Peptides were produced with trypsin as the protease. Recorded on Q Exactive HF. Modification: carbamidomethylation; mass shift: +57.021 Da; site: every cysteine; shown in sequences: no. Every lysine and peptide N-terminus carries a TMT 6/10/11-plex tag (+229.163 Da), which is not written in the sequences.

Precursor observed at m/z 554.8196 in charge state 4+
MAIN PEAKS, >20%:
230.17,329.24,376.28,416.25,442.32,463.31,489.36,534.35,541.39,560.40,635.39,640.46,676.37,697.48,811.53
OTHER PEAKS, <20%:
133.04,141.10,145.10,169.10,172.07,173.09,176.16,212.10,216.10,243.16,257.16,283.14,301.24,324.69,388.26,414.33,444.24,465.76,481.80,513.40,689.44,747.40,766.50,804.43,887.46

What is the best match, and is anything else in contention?
1) VIVVGNPANTNCLTASK, high, 99%

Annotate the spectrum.
230.17 cleaved tag; 541.39 b3; 376.28 y1; 442.32 b2; 463.31 y2; 635.39 y4; 534.35 y3; 329.24 b1; 811.53 b6; 697.48 b5; 640.46 b4; 283.14 internal-NPA; 216.10 internal-NT; 133.04 imm C(cam); 301.24 a1; 212.10 internal-NP; 141.10 internal-PA-CO; 173.09 internal-TA; 169.10 internal-PA; 145.10 internal-TA-CO; 414.33 a2; 513.40 a3; 172.07 internal-GN
Further peaks fit a co-eluting peptide: WPYAGTAEAIK/3 at m/z 555.65, with 489.36 y2; 560.40 y3; 676.37 b3; 689.44 y4; 747.40 b4; 804.43 b5